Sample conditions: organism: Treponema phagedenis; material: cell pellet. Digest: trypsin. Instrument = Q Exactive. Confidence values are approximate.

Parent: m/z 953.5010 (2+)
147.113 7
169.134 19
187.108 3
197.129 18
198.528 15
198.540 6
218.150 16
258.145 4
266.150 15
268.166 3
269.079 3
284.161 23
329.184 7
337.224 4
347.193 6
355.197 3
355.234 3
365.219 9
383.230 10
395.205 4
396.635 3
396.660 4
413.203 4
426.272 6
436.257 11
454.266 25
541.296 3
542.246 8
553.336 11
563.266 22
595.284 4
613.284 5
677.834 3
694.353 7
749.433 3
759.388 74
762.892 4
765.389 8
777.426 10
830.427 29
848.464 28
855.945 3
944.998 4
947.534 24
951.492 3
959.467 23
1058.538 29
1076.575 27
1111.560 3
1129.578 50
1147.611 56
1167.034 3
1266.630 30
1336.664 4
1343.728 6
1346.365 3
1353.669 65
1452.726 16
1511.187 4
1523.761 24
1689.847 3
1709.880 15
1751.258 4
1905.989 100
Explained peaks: y(1) +K (147.113), y(2) +A (218.150), y(3) +E (347.193), y(5) +SE (563.266), y(7) +PV (759.388), y(8) +A (830.427), y(9) +E (959.467), y(10) +V (1058.538), y(11) +A (1129.578), y(12) +H (1266.630), y(13) +S (1353.669), y(14) +V (1452.726), y(15) +A (1523.761), y(17) +SV (1709.880), b(2) +PV (197.129), b(3) +S (284.161), b(4) +V (383.230), b(5) +A (454.266), b(6) +V (553.336), b(8) +SH (777.426), b(9) +A (848.464), b(10) +V (947.534), b(11) +E (1076.575), b(12) +A (1147.611), b(14) +PV (1343.728), y(3)-H2O (329.184), y(11)-H2O (1111.560), b(3)-H2O (266.150), b(4)-H2O (365.219), b(5)-H2O (436.257), a(2) (169.134), a(4) (355.234), a(5) (426.272), a(8) (749.433), p (1905.989), internal-VS (187.108), internal-SVA (258.145), internal-APV (268.166), internal-APVS (355.197), internal-AVSH (395.205), internal-PVSE (413.203), internal-PVSEE (542.246), internal-PVSEEA (613.284)
ID: PVSVAVSHAVEAPVSEEAK (prob. 0.99)
Modified residues: none | Elemental formula: C83H136N22O29 | Theoretical neutral mass: 1904.9844 Da | Intensity explained: 90% | Cleavages seen: 15 of 18 | Precursor neutral mass: 1904.987 Da | Order not shown by the fragments: P1-V2, P13-V14, S15-E16